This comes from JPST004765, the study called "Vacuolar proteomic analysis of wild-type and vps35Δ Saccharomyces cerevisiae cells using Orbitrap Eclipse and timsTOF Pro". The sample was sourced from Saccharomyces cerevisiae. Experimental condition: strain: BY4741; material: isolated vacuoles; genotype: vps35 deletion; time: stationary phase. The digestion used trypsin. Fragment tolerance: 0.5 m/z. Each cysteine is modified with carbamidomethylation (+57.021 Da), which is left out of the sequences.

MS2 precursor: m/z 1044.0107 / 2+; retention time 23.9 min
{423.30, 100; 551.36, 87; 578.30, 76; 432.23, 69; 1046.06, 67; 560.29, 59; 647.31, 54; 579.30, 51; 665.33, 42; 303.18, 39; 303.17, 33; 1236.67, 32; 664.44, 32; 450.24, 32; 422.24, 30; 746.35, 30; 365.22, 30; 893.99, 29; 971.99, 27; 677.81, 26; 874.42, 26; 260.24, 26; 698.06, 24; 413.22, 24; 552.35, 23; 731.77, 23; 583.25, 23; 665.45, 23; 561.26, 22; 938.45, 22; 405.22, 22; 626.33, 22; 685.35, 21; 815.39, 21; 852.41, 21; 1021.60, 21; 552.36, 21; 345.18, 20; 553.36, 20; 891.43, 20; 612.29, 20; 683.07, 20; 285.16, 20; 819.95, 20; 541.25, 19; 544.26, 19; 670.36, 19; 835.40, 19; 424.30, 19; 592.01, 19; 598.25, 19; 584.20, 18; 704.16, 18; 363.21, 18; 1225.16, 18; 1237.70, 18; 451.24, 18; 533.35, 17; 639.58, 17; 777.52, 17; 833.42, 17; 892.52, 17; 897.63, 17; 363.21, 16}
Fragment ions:
260.24 → y(2)
423.30 → y(3)
551.36 → y(4)
664.44 → y(5)
777.52 → y(6)
892.52 → y(7)
1021.60 → y(8)
1236.67 → y(10)
303.18 → b(3)
450.24 → b(4)
578.30 → b(5)
665.33 → b(6)
938.45 → b(8)
405.22 → y(3)-18
533.35 → y(4)-18
285.16 → b(3)-18
432.23 → b(4)-18
560.29 → b(5)-18
647.31 → b(6)-18
833.42 → b(7)-18
422.24 → a(4)
424.30 → y(3) 13C
552.35 → y(4) 13C
1237.70 → y(10) 13C
Hits:
#1 SNTFQSWSQEDLLQYLK | 99%
PTMs: none; Calculated monoisotopic mass: 2086.0007 Da; Bond coverage: 13 of 16; Species: Saccharomyces cerevisiae; Observed mass: 2086.007 Da; Stretches of unproven order: S1-T3, L16-K17